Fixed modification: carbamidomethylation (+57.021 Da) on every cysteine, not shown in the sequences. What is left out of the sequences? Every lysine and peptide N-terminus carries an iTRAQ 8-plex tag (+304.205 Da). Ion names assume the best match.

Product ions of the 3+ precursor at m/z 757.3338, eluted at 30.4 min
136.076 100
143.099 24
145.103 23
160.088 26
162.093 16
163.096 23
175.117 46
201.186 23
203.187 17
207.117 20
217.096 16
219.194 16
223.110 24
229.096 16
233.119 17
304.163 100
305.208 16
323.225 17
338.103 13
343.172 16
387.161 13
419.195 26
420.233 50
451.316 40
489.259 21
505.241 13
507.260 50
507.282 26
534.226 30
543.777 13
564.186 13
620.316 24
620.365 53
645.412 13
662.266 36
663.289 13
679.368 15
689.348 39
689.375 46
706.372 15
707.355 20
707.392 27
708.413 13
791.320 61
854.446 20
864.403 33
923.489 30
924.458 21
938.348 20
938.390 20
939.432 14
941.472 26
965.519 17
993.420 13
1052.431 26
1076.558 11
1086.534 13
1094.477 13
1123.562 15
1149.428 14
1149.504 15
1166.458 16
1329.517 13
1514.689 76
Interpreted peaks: y(1)+ +R = 175.12, y(2)+ +E = 304.16, y(3)+ +D = 419.20, y(5)+ +QD = 662.27, y(6)+ +E = 791.32, y(7)+ +F = 938.39, y(8)+ +N = 1052.43, y(9)+ +N = 1166.46, y(10)+ +Y = 1329.52, b(1)+ +D = 420.23, b(2)+ +S = 507.28, b(3)+ +L = 620.37, b(4)+ +S = 707.39, b(5)+ +F = 854.45, b(6)+ +S = 941.47, y(6)-H2O++ = 387.16, y(9)-NH3+ = 1149.43, b(2)-H2O+ = 489.26, b(4)-H2O+ = 689.38, b(6)-H2O+ = 923.49, b(7)-H2O+ = 1086.53, int NN = 229.10, imm. Y = 136.08
Peptide call: DSLSFSYNNFEQDDER (prob. 0.99)
Intensity explained: 48%
Bond coverage: 14 of 15
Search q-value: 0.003
Measured neutral mass: 2268.980 Da
Termini: one end was not made by the enzyme
Order not fixed by the main ion series: Q12-D13

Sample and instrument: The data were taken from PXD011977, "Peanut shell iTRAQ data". The sample originates from Arachis hypogaea. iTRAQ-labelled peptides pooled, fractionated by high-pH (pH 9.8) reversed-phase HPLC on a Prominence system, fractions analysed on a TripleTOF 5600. Recorded for this sample: run type: fraction series; material: shell; extract: high-pH reversed-phase peptide fraction; itraq channels: mixed treatment conditions. Protease for the digest: trypsin. Instrument = TripleTOF 5600.